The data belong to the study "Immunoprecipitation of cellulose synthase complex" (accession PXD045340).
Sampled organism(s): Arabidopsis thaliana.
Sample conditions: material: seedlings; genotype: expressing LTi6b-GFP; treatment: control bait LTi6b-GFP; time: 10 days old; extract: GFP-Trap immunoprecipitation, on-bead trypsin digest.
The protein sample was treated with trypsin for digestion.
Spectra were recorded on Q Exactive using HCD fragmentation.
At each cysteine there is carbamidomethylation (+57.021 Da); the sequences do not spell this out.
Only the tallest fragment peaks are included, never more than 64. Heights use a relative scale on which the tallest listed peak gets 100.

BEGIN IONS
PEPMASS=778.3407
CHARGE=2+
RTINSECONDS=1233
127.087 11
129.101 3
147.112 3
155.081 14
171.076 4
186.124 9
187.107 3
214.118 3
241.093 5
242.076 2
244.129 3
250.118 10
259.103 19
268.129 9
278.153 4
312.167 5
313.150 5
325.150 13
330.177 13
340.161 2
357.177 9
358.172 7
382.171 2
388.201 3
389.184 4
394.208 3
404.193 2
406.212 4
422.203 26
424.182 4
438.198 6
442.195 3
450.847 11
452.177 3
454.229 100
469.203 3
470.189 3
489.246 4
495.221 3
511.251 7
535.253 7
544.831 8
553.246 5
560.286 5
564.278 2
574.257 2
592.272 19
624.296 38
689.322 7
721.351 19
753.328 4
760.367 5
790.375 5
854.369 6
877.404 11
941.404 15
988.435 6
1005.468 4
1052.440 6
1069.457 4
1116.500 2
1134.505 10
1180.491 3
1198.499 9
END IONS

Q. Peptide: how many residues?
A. Peptide length = 14 residues.

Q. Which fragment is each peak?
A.
mz,ion
147.112,y1
278.153,y2
406.212,y3
553.246,y4
753.328,y6
854.369,y7
941.404,y8
1069.457,y9
1198.499,y10
259.103,b3
358.172,b4
129.101,y1-H2O
388.201,y3-H2O
389.184,y3-NH3
489.246,y4-CH4SO
560.286,y5-CH4SO
790.375,y7-CH4SO
877.404,y8-CH4SO
1005.468,y9-CH4SO
1052.440,y9-NH3
1134.505,y10-CH4SO
1180.491,y10-H2O
241.093,b3-H2O
242.076,b3-NH3
340.161,b4-H2O
469.203,b5-H2O
470.189,b5-NH3
330.177,a4
357.177,internal VEQ

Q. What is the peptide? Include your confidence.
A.
#1 GSNVEQSTEAM(+15.99)QMK [98%]

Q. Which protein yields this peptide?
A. Cellulose synthase A catalytic subunit 6 [UDP-forming] (CESA6, Q94JQ6), residues 709 to 722; number of other genes with the same peptide: 2.

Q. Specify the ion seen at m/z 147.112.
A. It is y1 at m/z 147.112: the last residue (K), charge 1+.